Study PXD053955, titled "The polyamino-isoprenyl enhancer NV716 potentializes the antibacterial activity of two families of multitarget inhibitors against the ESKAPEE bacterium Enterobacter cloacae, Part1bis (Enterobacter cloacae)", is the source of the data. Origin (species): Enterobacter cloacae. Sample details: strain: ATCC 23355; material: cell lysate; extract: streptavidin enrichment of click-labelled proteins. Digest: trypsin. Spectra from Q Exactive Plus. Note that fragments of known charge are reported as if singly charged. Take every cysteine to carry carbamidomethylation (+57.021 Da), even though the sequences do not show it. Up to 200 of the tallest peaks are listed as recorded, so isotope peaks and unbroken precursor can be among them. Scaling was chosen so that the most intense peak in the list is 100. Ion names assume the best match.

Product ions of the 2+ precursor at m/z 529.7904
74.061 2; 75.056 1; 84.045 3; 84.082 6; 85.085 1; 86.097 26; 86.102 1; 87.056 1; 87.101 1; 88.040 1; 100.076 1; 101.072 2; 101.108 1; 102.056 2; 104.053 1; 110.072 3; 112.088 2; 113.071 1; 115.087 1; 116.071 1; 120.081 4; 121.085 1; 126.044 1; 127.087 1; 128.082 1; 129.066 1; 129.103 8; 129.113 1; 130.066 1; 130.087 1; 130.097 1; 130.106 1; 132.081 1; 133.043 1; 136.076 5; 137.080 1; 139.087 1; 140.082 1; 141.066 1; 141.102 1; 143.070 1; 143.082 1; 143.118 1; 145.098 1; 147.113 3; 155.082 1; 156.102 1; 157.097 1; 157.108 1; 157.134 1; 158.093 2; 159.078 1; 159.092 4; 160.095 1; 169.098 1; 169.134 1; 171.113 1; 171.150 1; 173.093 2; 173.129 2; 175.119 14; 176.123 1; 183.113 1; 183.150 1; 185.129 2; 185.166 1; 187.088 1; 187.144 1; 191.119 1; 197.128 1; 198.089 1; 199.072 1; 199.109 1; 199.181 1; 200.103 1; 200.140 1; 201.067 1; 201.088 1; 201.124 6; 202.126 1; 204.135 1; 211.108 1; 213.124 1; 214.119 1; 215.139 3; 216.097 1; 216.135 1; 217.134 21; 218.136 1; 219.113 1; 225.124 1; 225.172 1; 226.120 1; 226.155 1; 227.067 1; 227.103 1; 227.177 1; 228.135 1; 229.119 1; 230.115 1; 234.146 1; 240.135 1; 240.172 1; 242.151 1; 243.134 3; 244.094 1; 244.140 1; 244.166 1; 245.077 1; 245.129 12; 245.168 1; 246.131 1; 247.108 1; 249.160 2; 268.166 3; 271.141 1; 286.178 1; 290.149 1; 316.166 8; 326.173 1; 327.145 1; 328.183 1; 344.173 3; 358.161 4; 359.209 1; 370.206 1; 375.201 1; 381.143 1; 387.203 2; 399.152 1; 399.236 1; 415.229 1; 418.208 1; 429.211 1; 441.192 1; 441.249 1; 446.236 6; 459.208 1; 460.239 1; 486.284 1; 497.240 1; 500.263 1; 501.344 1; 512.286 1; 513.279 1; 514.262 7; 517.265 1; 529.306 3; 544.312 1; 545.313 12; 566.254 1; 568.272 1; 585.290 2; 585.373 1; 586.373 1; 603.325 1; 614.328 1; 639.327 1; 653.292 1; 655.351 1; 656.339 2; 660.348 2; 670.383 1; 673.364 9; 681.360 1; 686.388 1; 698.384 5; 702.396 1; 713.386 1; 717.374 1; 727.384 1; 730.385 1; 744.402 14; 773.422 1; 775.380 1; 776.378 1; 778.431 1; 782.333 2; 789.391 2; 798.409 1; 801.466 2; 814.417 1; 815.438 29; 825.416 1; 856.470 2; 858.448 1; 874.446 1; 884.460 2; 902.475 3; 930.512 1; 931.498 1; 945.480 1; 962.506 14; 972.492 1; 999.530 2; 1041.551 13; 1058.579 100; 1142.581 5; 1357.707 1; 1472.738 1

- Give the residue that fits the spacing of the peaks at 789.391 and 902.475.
  Taking the difference yields 113.084, in agreement with leucine or isoleucine (L/I), residue mass 113.084.

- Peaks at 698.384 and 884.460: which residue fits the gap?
  With a residue mass of 186.079, tryptophan (W) matches the gap of 186.076.

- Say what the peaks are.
  imm(E-18) 84.045
imm(L/I) 86.097
imm(L/I) 13C 87.101
imm(D) 88.040
imm(E) 102.056
imm(R-17) 112.088
a1 129.113
y1-18 157.108
y1-17 158.093
imm(W) 159.092
imm(W) 13C 160.095
y1 175.119
y1 13C 176.123
y2-17 344.173
internal LED 358.161
b3 399.236
b4-17 497.240
b4 514.262
b5-17 568.272
y5 660.348
b6-17 681.360
b6 698.384
y6 789.391
a7 856.470
b7 884.460
y7 902.475
prec 1058.579

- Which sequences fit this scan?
  RLEDAIWR
Confidence: 0.99

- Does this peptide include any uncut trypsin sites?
  1, on the C-terminal side of R1.

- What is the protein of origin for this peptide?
  Glycerol-3-phosphate dehydrogenase (glpD, A0A7H8UC16), residues 462 to 469.

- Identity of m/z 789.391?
  The ion at m/z 789.391 is y6, corresponding to the last 6 residues (EDAIWR), charge 1+.